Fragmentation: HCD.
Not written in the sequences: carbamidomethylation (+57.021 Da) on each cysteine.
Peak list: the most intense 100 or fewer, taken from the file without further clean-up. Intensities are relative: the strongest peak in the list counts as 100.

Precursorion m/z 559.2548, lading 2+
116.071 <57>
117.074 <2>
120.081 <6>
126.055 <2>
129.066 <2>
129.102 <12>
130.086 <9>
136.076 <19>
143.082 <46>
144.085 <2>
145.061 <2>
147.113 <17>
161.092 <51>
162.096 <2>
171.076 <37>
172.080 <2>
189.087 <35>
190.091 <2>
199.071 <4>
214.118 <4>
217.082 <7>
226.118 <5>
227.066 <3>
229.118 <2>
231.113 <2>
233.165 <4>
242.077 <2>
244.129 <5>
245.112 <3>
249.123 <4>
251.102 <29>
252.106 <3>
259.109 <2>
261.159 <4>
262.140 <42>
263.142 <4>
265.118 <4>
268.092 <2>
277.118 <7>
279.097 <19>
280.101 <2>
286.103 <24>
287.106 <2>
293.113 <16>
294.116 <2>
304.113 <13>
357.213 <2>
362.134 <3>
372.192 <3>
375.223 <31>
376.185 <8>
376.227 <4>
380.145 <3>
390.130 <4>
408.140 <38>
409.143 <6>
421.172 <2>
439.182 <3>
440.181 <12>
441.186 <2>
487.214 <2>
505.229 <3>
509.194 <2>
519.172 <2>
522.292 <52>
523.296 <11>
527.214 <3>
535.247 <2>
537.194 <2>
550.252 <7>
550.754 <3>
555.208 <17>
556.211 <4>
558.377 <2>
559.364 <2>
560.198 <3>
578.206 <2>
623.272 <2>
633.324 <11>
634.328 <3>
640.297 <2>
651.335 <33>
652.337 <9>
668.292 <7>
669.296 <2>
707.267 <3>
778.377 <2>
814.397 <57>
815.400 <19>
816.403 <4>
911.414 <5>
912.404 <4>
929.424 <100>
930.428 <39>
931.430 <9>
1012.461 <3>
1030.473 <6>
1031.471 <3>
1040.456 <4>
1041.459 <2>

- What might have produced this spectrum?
  STDYEFLDK (confidence 99%)

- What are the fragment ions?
  y1 = 147.113, y2 = 262.140, y3 = 375.223, y4 = 522.292, y5 = 651.335, y6 = 814.397, y7 = 929.424, y8 = 1030.473, b2 = 189.087, b3 = 304.113, y1-H2O = 129.102, y1-NH3 = 130.086, y2-H2O = 244.129, y2-NH3 = 245.112, y3-H2O = 357.213, y5-H2O = 633.324, y7-H2O = 911.414, y7-NH3 = 912.404, y8-H2O = 1012.461, b2-H2O = 171.076, b3-H2O = 286.103, b5-H2O = 578.206, a2 = 161.092, p-H2O++ = 550.252, int TD-H2O = 199.071, int TD = 217.082, int LD = 229.118, int FL-CO = 233.165, int EF-CO = 249.123, int DY-CO = 251.102, int EF-H2O = 259.109, int FL = 261.159, int YE-CO = 265.118, int EF = 277.118, int DY = 279.097, int YE = 293.113, int TDY-H2O = 362.134, int FLD = 376.185, int TDY = 380.145, int DYE-H2O = 390.130, int DYE = 408.140, int YEF = 440.181, int EFLD = 505.229, int DYEF = 555.208, Imm-F = 120.081, Imm-Y = 136.076, a2 isotope = 162.096, b2-H2O isotope = 172.080, b2 isotope = 190.091, int DY-CO isotope = 252.106, y2 isotope = 263.142, int DY isotope = 280.101, b3-H2O isotope = 287.106, int YE isotope = 294.116, y3 isotope = 376.227, int DYE isotope = 409.143, int YEF isotope = 441.186, y4 isotope = 523.296, p-H2O++ isotope = 550.754, int DYEF isotope = 556.211, y5-H2O isotope = 634.328, y5 isotope = 652.337, y6 isotope = 815.400, y6 2nd isotope = 816.403, y7 isotope = 930.428, y7 2nd isotope = 931.430, y8 isotope = 1031.471